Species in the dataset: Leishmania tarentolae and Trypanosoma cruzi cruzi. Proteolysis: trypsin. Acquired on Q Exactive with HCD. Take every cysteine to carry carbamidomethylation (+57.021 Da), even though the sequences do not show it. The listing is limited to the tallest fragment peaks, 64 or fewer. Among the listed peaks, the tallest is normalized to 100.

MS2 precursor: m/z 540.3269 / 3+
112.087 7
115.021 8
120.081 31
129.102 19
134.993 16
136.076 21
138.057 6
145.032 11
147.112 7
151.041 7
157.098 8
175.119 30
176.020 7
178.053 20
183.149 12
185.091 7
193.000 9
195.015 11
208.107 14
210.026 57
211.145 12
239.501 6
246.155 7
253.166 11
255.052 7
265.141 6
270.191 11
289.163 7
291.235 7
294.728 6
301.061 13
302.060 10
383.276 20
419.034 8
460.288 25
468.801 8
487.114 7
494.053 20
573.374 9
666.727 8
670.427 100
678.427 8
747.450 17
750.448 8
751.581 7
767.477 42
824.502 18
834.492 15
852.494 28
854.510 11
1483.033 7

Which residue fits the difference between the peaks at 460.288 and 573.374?
Gap 113.086: leucine or isoleucine (L/I), residue mass 113.084.

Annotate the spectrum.
112.087 = imm R-17; 157.098 = SP-28 internal; 175.119 = y1; 183.149 = LP-28 internal; 185.091 = SP internal; 211.145 = LP internal; 246.155 = y2; 253.166 = b2-17; 270.191 = b2; 383.276 = b3; 460.288 = y4; 573.374 = y5; 670.427 = y6; 678.427 = b6; 747.450 = b7-18; 750.448 = y7-17; 767.477 = y7; 824.502 = a8; 852.494 = b8; 854.510 = y8

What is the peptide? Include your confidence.
LRLPPTSSPPLTLAR
Confidence: high, 99%

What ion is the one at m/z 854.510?
m/z: 854.510 | Ion: y8 | Description: the last 8 residues (SPPLTLAR), charge 1+

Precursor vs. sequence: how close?
Computed m/z 540.3262, giving +1.4 ppm error.

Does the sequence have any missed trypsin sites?
1, after R2.